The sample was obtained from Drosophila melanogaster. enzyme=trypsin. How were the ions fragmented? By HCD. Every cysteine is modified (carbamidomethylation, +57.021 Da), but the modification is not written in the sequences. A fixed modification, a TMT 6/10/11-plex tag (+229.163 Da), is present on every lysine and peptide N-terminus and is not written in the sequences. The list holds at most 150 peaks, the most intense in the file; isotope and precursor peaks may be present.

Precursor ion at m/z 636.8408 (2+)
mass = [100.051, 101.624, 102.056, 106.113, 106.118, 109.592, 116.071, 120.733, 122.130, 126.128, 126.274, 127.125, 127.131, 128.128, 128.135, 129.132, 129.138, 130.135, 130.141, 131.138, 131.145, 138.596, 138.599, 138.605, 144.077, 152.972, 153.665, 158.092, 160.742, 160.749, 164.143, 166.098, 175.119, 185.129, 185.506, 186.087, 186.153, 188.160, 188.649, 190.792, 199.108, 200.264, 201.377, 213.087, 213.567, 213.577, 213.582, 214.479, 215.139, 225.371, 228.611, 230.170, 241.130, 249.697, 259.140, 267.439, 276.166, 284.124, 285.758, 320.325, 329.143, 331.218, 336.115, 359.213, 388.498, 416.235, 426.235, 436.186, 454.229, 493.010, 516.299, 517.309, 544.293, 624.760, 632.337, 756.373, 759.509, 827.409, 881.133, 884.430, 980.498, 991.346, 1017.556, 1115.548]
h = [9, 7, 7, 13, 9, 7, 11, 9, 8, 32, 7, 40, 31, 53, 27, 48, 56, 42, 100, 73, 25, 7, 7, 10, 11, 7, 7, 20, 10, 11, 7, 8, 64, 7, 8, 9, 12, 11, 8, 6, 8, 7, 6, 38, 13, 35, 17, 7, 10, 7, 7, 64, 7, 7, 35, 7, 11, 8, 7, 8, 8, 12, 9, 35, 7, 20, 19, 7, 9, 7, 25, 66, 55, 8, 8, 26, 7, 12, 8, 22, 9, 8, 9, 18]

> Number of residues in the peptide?
Residue count: 10.

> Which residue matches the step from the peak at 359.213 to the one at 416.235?
The gap comes to 57.022. The residue that fits is glycine (G), residue mass 57.021.

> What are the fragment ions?
- imm(E), 102.056
- tag reporter, 126.128
- tag reporter, 127.125
- tag reporter, 127.131
- tag reporter, 128.128
- tag reporter, 128.135
- tag reporter, 129.132
- tag reporter, 129.138
- tag reporter, 130.135
- tag reporter, 130.141
- tag reporter, 131.138
- tag reporter, 131.145
- y1-NH3, 158.092
- y1, 175.119
- GQ internal, 186.087
- PD internal, 213.087
- LT internal, 215.139
- cleaved tag, 230.170
- y2-NH3, 259.140
- y2, 276.166
- PDA internal, 284.124
- a1, 331.218
- b1, 359.213
- b2, 416.235
- PDAGL internal, 454.229
- a3, 516.299
- y5, 517.309
- b3, 544.293
- y6, 632.337
- b5, 756.373
- b6, 827.409
- b7, 884.430

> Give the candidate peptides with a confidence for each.
EGQPDAGLTR
Certainty: 99%
Alternative assignments: none

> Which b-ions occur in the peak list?
b1, b2, b3, b5, b6 and b7.

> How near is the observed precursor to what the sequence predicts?
Using the theoretical m/z of 636.8409, one obtains an error of -0.2 ppm.

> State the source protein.
Hephaestus, isoform Y (heph, A0A0B4K6W9), residues 786 to 795.